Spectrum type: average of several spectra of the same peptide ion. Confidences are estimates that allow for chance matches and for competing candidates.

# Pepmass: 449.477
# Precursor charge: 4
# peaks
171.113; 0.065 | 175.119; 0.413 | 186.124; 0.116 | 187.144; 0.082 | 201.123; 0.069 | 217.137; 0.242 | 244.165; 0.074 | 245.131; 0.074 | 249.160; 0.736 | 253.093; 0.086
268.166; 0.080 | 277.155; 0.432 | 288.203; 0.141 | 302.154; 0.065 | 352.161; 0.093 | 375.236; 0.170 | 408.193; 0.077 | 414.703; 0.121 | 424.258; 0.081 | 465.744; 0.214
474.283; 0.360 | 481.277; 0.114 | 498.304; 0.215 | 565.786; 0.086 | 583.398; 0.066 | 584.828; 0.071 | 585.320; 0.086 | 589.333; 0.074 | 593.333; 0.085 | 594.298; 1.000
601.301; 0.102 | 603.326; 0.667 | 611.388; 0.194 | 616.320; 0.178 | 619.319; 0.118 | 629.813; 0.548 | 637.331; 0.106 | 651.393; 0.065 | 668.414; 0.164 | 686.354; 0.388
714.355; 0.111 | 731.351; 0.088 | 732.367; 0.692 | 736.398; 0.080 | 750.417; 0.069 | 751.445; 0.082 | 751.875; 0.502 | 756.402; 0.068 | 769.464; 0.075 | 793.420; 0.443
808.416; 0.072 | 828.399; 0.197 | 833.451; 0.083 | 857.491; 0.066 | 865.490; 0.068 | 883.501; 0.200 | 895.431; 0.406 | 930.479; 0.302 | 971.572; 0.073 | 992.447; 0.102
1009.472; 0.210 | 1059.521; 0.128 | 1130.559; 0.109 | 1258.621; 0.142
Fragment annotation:
| m/z | ion |
|---|---|
| 175.119 | y1 |
| 375.236 | y3 |
| 589.333 | y5 |
| 793.420 | y7 |
| 930.479 | y8 |
| 465.744 | y8++ |
| 1130.559 | y10 |
| 565.786 | y10++ |
| 601.301 | y11++ |
| 1258.621 | y12 |
| 629.813 | y12++ |
| 686.354 | y13++ |
| 277.155 | b2 |
| 594.298 | b5 |
| 249.160 | a2 |
| 171.113 | internal IG |
| 201.123 | internal TV |
Peptide: YLM(ox)IGAAEHGFVDTVR (firm, 99%)
Modified residues: oxidation on M3
Chemical formula: C80H123N21O24S
Theoretical neutral mass: 1793.8771 Da

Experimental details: Sampled organism(s): Escherichia coli. Fragmentation | HCD.